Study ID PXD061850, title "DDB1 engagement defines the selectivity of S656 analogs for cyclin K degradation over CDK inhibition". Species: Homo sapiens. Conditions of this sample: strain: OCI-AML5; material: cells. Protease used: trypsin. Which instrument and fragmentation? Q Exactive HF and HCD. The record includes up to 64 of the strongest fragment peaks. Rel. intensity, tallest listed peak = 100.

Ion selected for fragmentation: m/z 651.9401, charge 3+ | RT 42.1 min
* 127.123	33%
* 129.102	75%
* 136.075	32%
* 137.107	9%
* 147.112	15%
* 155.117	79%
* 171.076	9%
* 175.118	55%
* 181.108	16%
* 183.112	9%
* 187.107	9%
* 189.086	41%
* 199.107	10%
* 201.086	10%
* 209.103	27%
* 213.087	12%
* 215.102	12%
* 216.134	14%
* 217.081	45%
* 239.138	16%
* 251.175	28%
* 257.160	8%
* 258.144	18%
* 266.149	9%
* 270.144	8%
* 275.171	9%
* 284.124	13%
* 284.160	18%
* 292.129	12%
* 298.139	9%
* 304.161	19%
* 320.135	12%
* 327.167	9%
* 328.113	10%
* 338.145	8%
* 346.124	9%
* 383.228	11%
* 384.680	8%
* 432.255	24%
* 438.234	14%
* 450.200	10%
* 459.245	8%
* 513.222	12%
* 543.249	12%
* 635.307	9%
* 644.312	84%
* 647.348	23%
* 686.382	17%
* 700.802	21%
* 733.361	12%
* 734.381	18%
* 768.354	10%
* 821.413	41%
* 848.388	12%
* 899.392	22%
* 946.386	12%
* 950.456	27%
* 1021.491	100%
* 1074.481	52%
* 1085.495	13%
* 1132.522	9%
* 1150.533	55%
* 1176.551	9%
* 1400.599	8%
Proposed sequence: SEEAHAEDSVMDH(cam)HFR, 0.85
Modified residues: carbamidomethylation on H13; Calculated mass: 1952.8071 Da; Backbone bonds with an ion: 9 of 15; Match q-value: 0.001; Taxon: Homo sapiens
Peak annotations: y1 = 175.118, b2 = 217.081, a2 = 189.086, y6 = 899.392, y11 2+ = 700.802, y8 = 1085.495, y8 2+ = 543.249, int. EAH-H2O = 320.135, b3-H2O = 328.113, y6 2+ = 450.200, y5 = 768.354, b3 = 346.124, y4 2+ = 327.167, y3 = 459.245, y11 = 1400.599, y5 2+ = 384.680, int. EAH = 338.145